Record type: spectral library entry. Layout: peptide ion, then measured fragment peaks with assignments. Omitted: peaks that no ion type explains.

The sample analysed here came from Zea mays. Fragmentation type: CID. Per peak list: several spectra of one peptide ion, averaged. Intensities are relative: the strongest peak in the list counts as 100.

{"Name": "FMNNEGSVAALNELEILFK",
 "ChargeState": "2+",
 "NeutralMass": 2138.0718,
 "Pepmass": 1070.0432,
 "moz": [407.257,520.343,619.215,636.239,649.369,676.237,780.293,861.345,862.346,879.338,950.386,1005.549,1021.420,1061.028],
 "relInt": [37,46,51,100,42,45,45,91,98,88,86,71,67,59],
 "annotation": ["y3","y4","b5-NH3","b5","y5","b6-NH3","b7","b8-H2O","b8-NH3","b8","b9","y8","b10","p-H2O++"]}
Chance of being right: 99%

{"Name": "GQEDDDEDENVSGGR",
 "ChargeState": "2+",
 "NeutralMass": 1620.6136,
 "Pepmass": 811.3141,
 "moz": [315.128,376.190,430.152,589.300,710.254,718.338,718.773,802.294,802.802,833.366,904.253,962.398,1192.451,1229.370],
 "relInt": [25,100,14,12,25,48,19,34,43,14,15,21,15,15],
 "annotation": ["b3","y4","b4","y6","y13-NH3++","y7","y13++","p-H2O++","p-NH3++","y8","b8","y9","y11","b11-NH3"]}
Chance of being right: 99%

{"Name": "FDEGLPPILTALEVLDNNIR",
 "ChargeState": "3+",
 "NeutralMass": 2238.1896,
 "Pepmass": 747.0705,
 "moz": [263.097,302.091,392.138,402.238,415.175,449.160,516.280,522.320,534.248,544.232,562.242,593.356,631.307,659.292,727.363,744.389,756.346,830.961,839.468,843.456,869.429,972.497,982.511,1085.578,1154.595,1156.611,1257.664],
 "relInt": [13,10,8,7,13,23,26,16,45,11,61,16,85,16,6,100,11,13,80,65,28,60,13,27,12,13,9],
 "annotation": ["b2","internal DEG","b3","y3","internal DEGL","b4","y4","internal PPILT","a5","b5-H2O","b5","internal PPILTA","y5","b6","y6-NH3","y6","b7","y15-NH3++","y15++","y7","b8","y8","b9","y9","b11","y10","y11"]}
Chance of being right: 99%

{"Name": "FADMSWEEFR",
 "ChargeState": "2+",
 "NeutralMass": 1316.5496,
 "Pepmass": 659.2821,
 "moz": [334.136,403.155,580.267,766.349,853.370,984.413,1099.431,1170.494],
 "relInt": [36,14,26,59,100,35,76,19],
 "annotation": ["b3","internal SWE","y4","y5","y6","y7","y8","y9"]}
Chance of being right: 99%

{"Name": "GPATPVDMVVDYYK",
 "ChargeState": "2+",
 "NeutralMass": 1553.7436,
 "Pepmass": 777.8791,
 "moz": [198.124,226.112,299.168,309.152,310.170,327.163,443.195,523.278,588.260,614.788,615.297,620.296,641.324,665.315,687.329,749.358,751.336,768.864,786.394,917.433,1032.460,1082.501,1228.583],
 "relInt": [10,16,25,26,14,27,16,9,17,38,31,11,8,33,23,12,8,40,9,11,43,10,100],
 "annotation": ["a3","b3","a4","b4-H2O","y2","b4","internal PVDM","b6","y4","y10++","y10++ M+1","b7-H2O","internal PVDMVV","y11++","y5","y13++","b8-H2O","p-H2O++","y6","y7","y8","b11","y10"]}
Chance of being right: 99%

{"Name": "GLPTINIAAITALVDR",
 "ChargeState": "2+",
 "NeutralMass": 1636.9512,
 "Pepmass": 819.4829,
 "moz": [426.233,464.280,482.292,573.321,610.348,674.374,675.367,691.400,692.394,709.415,734.421,763.429,780.455,787.461,810.954,811.468,823.494,851.487,858.494,929.531,1042.616,1156.648],
 "relInt": [3,12,7,6,6,16,4,4,9,16,100,4,7,11,4,6,3,3,16,45,8,20],
 "annotation": ["internal PTIN","b5-H2O","b5","y5","internal PTINIA","y6","y6 M+1","b7-H2O","b7-NH3","b7","y14++","b8-NH3","b8","y7","p-NH3++","p-NH3++ M+1","a9","b9","y8","y9","y10","y11"]}
Chance of being right: 99%